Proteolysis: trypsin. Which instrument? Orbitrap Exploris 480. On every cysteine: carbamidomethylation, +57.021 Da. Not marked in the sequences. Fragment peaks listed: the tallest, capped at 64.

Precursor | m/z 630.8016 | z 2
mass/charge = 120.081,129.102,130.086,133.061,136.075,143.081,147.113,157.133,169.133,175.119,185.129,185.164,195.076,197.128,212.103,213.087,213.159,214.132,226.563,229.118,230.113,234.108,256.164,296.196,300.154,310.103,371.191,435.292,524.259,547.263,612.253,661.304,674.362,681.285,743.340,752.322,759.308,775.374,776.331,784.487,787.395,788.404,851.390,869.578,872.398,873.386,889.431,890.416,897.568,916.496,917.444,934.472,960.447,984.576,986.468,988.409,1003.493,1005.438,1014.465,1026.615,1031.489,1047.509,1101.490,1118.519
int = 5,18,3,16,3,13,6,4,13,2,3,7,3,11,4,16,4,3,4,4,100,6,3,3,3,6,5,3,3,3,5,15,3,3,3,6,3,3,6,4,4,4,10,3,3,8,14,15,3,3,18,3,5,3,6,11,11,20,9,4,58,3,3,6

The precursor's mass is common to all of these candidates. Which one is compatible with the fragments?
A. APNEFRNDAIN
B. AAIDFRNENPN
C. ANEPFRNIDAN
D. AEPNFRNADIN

Final answer: B, AAIDFRNENPN. The matched b and y ions number 1 for A, 13 for B, 1 for C and 1 for D.

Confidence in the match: 0.99
Labelled peaks: 230.113 y2+, 1031.489 b9+, 1005.438 y8+, 917.444 b8+, 133.061 y1+, 213.087 y2-NH3+, 890.416 y7+, 143.081 b2+, 988.409 y8-NH3+, 1003.493 a9+, 1014.465 b9-NH3+, 873.386 y7-NH3+, 1118.519 y9+, 120.081 imm. F, 371.191 b4+, 229.118 internal ID, 788.404 b7+, 157.133 internal AI-CO, 212.103 y2-H2O+, 743.340 y6+, 872.398 y7-H2O+, 300.154 internal AID, 185.129 internal AI, 674.362 b6+, 256.164 b3+, 1101.490 y9-NH3+, 547.263 internal FRNE